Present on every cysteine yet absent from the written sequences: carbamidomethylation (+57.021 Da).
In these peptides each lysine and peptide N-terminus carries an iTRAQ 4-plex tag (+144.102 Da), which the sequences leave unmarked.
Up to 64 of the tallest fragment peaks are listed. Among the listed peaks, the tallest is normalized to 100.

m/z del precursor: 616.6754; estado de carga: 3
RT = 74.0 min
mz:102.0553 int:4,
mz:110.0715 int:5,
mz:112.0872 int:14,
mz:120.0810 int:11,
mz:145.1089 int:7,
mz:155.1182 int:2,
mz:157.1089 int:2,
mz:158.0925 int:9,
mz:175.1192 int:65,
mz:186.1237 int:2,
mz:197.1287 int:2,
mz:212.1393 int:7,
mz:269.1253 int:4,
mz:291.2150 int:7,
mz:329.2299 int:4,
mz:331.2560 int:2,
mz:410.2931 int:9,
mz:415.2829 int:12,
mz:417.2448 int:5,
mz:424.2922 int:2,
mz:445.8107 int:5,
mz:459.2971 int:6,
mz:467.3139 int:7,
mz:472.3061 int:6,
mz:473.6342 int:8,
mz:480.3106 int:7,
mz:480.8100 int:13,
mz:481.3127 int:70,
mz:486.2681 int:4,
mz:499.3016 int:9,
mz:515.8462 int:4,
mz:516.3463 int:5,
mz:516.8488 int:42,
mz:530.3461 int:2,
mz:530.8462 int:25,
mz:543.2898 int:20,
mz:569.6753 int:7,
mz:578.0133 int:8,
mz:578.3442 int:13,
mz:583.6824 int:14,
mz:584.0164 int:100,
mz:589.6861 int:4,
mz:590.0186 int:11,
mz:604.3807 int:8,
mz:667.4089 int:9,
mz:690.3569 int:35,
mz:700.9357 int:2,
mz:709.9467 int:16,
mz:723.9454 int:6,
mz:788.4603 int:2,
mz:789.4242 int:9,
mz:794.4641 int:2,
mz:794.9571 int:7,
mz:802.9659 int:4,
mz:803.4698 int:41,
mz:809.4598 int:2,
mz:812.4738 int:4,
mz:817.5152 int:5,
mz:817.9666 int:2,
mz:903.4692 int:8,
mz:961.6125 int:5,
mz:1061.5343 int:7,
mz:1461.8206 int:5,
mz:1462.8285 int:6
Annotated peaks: y1 at 175.1192; y3 at 417.2448; b4^2 at 424.2922; b5 at 961.6125; b5^2 at 481.3127; b6^2 at 530.8462; b7^2 at 604.3807; y1-18 at 157.1089; y1-17 at 158.0925; y4-98 at 486.2681; y5-98 at 543.2898; y6-98 at 690.3569; y7-98 at 789.4242; y8-98 at 903.4692; y10-98 at 1061.5343; b4-18^2 at 415.2829; b5-18^2 at 472.3061; b9-98^2 at 667.4089; b10-98^2 at 723.9454; b11-98^2 at 788.4603; precursor-98^3 at 584.0164; immonium E at 102.0553; immonium R-17 at 112.0872; immonium F at 120.0810; tag ion at 145.1089
Matches:
#1 KKGTNVFGS(ph)LER (almost certain)
Modified residues: phosphorylation on S9; Molecular formula: C70[13C]9H135N21[15N]3O24P; Calculated monoisotopic mass: 1847.0032 Da; Mass error: +0.6 ppm; Explained intensity: 59%; Bond coverage: 6 of 11; Protein: Maternal embryonic leucine zipper kinase (Melk, Q61846); Residues: 513-524; Observed mass: 1847.004 Da

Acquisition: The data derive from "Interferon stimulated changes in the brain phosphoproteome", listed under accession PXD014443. Organism of origin: Mus musculus. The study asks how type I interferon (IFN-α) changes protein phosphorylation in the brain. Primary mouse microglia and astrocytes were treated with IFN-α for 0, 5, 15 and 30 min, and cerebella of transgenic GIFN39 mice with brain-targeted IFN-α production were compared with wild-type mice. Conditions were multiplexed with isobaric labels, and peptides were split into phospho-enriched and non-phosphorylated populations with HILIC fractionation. Sample details: material: primary astrocytes; extract: singly phosphorylated peptides; fraction: 2. Cleavage enzyme: trypsin. MS used: Q Exactive.